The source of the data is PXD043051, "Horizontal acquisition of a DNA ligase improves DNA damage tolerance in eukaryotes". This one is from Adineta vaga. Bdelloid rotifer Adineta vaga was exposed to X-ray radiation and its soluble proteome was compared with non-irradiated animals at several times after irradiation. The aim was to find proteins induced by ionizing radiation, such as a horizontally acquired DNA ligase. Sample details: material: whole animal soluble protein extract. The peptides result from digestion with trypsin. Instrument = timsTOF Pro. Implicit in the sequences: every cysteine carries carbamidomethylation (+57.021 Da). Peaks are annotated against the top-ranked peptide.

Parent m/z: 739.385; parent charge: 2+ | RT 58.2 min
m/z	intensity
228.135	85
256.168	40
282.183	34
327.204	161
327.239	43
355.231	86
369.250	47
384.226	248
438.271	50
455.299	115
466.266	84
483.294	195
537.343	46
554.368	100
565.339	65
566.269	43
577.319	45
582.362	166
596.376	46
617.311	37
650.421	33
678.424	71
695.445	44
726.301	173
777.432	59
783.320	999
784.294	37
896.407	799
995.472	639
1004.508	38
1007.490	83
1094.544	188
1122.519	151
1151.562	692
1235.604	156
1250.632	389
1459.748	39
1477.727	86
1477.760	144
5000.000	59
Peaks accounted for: {"y(4)": 566.269, "y(5) +C": 726.301, "y(6) +G": 783.320, "y(7) +L": 896.407, "y(8) +V": 995.472, "y(9) +V": 1094.544, "y(10) +G": 1151.562, "y(11) +V": 1250.632, "b(2) +NI": 228.135, "b(3) +V": 327.204, "b(4) +G": 384.226, "b(5) +V": 483.294, "b(6) +V": 582.362, "b(7) +L": 695.445, "y(11)-17(2+)": 617.311, "b(5)-17": 466.266, "b(6)-17": 565.339, "b(7)-17": 678.424, "a(5)": 455.299, "a(6)": 554.368, "precursor": 1477.760, "int VGV": 256.168, "int IVGV": 369.250}
Match: NIVGVVLGCNNYR (confidence 99%)
Mods: only the fixed ones; Formula: C63H104N20O19S; Backbone bonds with an ion: 8 of 12; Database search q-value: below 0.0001; Stretches of unproven order: N1-I2, N10-R13